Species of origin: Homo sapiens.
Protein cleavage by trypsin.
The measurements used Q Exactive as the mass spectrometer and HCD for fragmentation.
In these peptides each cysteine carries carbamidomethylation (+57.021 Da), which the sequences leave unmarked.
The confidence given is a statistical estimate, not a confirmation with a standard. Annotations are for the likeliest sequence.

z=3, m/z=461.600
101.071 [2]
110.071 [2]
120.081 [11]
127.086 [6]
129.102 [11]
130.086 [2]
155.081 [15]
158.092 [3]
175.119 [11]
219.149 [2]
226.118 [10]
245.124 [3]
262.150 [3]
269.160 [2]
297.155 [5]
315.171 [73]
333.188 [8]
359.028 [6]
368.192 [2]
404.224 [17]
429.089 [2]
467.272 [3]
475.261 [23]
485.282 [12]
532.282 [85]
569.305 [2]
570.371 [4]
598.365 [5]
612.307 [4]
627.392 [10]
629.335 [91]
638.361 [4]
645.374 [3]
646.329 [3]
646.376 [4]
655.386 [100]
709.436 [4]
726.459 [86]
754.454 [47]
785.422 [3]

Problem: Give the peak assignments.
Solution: 175.12 y1, 262.15 y2, 333.19 y3, 404.22 y4, 475.26 y5, 532.28 y6, 629.34 y7, 315.17 y7^2+, 785.42 y9, 485.28 b4, 598.37 b5, 655.39 b6, 754.45 b7, 158.09 y1-NH3, 245.12 y2-NH3, 612.31 y7-NH3, 127.09 b2-NH3^2+, 467.27 b4-H2O, 638.36 b6-NH3, 570.37 a5, 627.39 a6, 726.46 a7, 155.08 PG internal, 226.12 PGA internal, 297.16 PGAA internal, 368.19 PGAAA internal, 101.07 Q immonium

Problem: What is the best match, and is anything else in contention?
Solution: RLQSLGVPGAAASR (near certain, 99%)

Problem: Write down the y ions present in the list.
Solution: y1, y2, y3, y4, y5, y6, y7 and y9.

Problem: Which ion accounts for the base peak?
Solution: At m/z 655.386 the ion is b6, which denotes the first 6 residues (RLQSLG), charge 1+.

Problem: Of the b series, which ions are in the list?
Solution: b4, b5, b6 and b7.